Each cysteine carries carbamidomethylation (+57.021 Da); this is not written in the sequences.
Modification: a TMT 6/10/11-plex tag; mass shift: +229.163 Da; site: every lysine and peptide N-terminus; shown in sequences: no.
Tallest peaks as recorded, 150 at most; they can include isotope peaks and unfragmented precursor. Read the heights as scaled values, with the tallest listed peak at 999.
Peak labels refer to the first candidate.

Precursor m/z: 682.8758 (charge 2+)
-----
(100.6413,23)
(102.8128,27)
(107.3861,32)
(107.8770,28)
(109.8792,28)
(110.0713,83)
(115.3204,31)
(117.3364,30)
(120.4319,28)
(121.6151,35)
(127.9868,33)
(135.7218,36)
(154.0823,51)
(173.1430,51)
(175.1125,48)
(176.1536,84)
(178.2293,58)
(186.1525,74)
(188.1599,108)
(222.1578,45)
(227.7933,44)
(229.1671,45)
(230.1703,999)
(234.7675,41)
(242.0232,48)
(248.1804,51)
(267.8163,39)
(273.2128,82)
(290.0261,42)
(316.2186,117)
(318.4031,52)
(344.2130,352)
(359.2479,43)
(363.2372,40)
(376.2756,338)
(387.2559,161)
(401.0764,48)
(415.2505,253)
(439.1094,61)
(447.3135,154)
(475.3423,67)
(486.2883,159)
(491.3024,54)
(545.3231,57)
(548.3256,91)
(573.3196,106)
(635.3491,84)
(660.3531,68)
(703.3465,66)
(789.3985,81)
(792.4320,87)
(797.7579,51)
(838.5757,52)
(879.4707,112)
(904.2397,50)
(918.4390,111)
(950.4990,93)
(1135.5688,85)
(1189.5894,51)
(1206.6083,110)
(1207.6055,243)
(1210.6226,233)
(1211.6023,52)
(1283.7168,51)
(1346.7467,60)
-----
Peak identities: 230.1703: intact tag, 316.2186: a1, 344.2130: b1, 359.2479: y1-17, 376.2756: y1, 387.2559: a2, 415.2505: b2, 447.3135: y2, 486.2883: b3, 545.3231: a4, 573.3196: b4, 660.3531: b5, 789.3985: b6, 792.4320: y5, 879.4707: y6, 918.4390: b7, 950.4990: y7
Proposed peptide: NAASSEEAK
Chance of being right: 0.99
Could also be: none
Mods: only the fixed ones | Chemical formula: C51[13C]8H99N13[15N]2O21 | Precursor error: +1.6 ppm | Share of listed intensity explained: 53% | Protein: Homeobox protein cut-like 1 (CUX1, P39880) | Location: 834-842 | Protein's organism: Homo sapiens | Precursor neutral mass: 1363.737 Da | Residues whose order the peaks leave open: none

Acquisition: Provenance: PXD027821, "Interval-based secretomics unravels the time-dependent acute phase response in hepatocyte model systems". The specimen is from Homo sapiens. Secretomes dried, processed by SP3, digested with trypsin/LysC, TMT-labelled, pooled, high-pH reversed-phase fractionated into 8 fractions; nanoLC C18 50 cm, DDA on Q Exactive Plus or Orbitrap Fusion Lumos. Conditions of this sample: material: secretome (cell culture supernatant). The digesting enzyme was trypsin.